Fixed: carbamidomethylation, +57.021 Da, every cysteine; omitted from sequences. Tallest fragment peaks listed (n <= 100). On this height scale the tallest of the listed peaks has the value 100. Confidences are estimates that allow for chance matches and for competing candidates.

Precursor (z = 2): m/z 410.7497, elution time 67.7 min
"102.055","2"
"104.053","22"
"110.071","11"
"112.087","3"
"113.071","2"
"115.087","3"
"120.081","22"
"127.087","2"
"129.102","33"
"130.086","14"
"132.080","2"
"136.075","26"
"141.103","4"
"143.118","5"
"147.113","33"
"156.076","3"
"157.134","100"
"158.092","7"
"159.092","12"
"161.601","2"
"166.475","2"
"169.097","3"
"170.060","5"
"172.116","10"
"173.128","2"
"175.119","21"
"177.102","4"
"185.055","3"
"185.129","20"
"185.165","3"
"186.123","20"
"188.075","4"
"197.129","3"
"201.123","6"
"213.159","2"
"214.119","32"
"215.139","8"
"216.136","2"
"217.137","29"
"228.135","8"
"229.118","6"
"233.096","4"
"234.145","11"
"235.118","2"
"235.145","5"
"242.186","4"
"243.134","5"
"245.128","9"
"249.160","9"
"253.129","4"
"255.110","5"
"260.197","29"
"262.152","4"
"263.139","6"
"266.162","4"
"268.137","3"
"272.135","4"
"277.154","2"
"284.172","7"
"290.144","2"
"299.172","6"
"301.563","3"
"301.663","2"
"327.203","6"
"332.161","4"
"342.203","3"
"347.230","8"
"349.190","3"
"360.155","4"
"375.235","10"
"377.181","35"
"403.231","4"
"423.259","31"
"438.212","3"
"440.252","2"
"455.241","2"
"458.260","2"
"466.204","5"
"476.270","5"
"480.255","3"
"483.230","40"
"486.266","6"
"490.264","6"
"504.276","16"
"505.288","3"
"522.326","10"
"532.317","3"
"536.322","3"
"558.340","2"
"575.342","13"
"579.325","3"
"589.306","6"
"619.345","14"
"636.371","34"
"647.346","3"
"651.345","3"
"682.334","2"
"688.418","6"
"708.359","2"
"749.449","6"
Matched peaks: [(147.113, "y1"), (260.197, "y2"), (423.259, "y3"), (522.326, "y4"), (636.371, "y5"), (749.449, "y6"), (375.235, "y6++"), (185.129, "b2"), (299.172, "b3"), (129.102, "y1-H2O"), (130.086, "y1-NH3"), (242.186, "y2-H2O"), (619.345, "y5-NH3"), (157.134, "a2"), (327.203, "LNV internal"), (377.181, "NVY internal"), (490.264, "LNVY internal"), (136.075, "Y immonium")]
Best match: ALNVYLK
Estimated probability: 0.99
Next best: none close
Error: -0.7 ppm; Intensity explained: 44%; Bond coverage: 6 of 6; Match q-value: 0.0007; Precursor neutral mass: 819.485 Da; Order taken from the database: none

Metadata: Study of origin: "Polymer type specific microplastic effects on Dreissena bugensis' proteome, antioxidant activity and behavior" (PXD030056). Organism: Dreissena rostriformis bugensis. The sample: material: digestive gland. Protein cleavage by trypsin. Instrument | Q Exactive HF-X.